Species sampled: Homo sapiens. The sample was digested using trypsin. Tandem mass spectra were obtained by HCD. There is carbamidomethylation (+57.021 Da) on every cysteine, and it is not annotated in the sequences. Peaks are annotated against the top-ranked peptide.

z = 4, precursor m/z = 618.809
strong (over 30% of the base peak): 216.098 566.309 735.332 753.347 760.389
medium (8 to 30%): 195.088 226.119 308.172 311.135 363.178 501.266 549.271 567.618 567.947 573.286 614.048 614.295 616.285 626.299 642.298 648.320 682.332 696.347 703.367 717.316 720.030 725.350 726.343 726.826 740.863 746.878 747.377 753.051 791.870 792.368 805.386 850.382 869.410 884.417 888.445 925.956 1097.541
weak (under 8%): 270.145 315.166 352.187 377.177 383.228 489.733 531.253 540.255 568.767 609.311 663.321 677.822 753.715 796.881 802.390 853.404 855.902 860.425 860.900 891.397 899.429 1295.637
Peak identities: 1097.541: y9 | 549.271: y9^2+ | 1295.637: y11 | 648.320: y11^2+ | 740.863: y14^2+ | 805.386: y15^2+ | 869.410: y16^2+ | 925.956: y17^2+ | 663.321: y18^3+ | 682.332: y19^3+ | 720.030: y20^3+ | 753.051: y21^3+ | 216.098: b2 | 315.166: b3 | 796.881: y15-NH3^2+ | 860.900: y16-NH3^2+ | 226.119: int GAP | 270.145: int APT | 308.172: int LGH
Rank 1: TNVLGHLQQ(deam)GGAPTPFDRNYGTK (good, 85%) / TNVLGHLQ(deam)QGGAPTPFDRNYGTK (speculative, 5%)
Same sequence; the site is what is uncertain.
Formula: C108H166N32O35 | Monoisotopic mass: 2471.2193 Da | Share of listed intensity explained: 27% | Species: Homo sapiens | Residues whose order the peaks leave open: T1-N2, G10-A12, P13-T14, P15-K23